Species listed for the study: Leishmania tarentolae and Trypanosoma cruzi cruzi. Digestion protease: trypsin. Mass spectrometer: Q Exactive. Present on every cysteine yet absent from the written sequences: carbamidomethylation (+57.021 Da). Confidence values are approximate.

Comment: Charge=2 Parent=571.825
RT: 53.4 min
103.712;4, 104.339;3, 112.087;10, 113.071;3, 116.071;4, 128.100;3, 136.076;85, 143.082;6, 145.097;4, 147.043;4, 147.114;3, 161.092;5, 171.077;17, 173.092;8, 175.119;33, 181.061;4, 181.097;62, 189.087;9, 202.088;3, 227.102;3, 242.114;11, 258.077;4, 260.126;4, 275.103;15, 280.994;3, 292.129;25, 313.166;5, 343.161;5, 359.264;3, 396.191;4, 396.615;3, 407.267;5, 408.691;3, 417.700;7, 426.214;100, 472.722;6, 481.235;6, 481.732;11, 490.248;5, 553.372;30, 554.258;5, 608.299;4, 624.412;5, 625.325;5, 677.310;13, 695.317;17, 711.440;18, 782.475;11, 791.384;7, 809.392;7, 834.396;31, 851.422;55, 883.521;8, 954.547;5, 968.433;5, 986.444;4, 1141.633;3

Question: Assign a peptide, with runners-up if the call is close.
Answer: STATASAPPLVK (prob. 0.99)

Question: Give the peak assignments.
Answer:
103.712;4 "?", 104.339;3 "?", 112.087;10 "?", 113.071;3 "?", 116.071;4 "?", 128.100;3 "?", 136.076;85 "?", 143.082;6 "?", 145.097;4 "?", 147.043;4 "?", 147.114;3 "y1", 161.092;5 "a2", 171.077;17 "b2-H2O", 173.092;8 "?", 175.119;33 "?", 181.061;4 "?", 181.097;62 "?", 189.087;9 "b2", 202.088;3 "?", 227.102;3 "?", 242.114;11 "b3-H2O", 258.077;4 "?", 260.126;4 "b3", 275.103;15 "?", 280.994;3 "?", 292.129;25 "?", 313.166;5 "?", 343.161;5 "b4-H2O", 359.264;3 "y3", 396.191;4 "?", 396.615;3 "?", 407.267;5 "?", 408.691;3 "?", 417.700;7 "?", 426.214;100 "?", 472.722;6 "?", 481.235;6 "?", 481.732;11 "?", 490.248;5 "?", 553.372;30 "y5", 554.258;5 "?", 608.299;4 "?", 624.412;5 "y6", 625.325;5 "?", 677.310;13 "?", 695.317;17 "?", 711.440;18 "y7", 782.475;11 "y8", 791.384;7 "?", 809.392;7 "?", 834.396;31 "?", 851.422;55 "?", 883.521;8 "y9", 954.547;5 "y10", 968.433;5 "?", 986.444;4 "?", 1141.633;3 "?"

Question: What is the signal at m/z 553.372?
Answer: m/z 553.372, ion y5, the last 5 residues (PPLVK), charge 1+.

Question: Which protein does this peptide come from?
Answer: Uncharacterized protein (C3747_24g327, A0A2V2X812, Trypanosoma cruzi), residues 9 to 20 (shared; other genes: 2).

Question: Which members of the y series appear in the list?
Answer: y1, y3, y5, y6, y7, y8, y9 and y10.